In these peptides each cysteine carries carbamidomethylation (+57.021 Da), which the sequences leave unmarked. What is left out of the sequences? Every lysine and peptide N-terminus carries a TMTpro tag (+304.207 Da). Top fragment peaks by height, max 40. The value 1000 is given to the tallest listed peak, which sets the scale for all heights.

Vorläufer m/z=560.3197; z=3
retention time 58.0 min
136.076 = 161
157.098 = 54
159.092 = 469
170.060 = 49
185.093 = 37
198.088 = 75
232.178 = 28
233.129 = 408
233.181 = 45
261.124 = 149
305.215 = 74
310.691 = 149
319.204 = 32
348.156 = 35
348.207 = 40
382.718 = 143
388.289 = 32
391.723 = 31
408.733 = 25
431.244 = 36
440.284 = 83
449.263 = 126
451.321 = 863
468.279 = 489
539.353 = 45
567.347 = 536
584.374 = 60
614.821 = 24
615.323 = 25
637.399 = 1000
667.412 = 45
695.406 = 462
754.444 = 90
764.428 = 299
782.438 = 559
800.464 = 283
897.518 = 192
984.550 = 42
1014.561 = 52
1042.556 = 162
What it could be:
  YVQSPYWK - 0.99
Chemical formula: C69[13C]14H121N13[15N]4O19 | Calculated monoisotopic mass: 1677.9376 Da | From protein: FRY like transcription coactivator (Fryl, F8VQ05) | Organism: Mus musculus
Annotation:
451.321,y1+
637.399,y2+
319.204,y2++
800.464,y3+
897.518,y4+
449.263,y4++
984.550,y5+
468.279,b1+
567.347,b2+
695.406,b3+
782.438,b4+
1042.556,b6+
310.691,y2-NH3++
764.428,b4-H2O+
440.284,a1+
539.353,a2+
667.412,a3+
754.444,a4+
1014.561,a6+
157.098,int. SP-CO
185.093,int. SP
233.129,int. PY-CO
261.124,int. PY
348.156,int. SPY
136.076,imm(Y)
159.092,imm(W)
305.215,intact tag

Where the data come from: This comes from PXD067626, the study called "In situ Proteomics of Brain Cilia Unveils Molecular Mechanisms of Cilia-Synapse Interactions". Sample species: Mus musculus. Sample conditions: extract: streptavidin-enriched biotinylated proteins; fraction: fraction 9. The peptides come from proteins digested with trypsin. The data were collected using HCD fragmentation.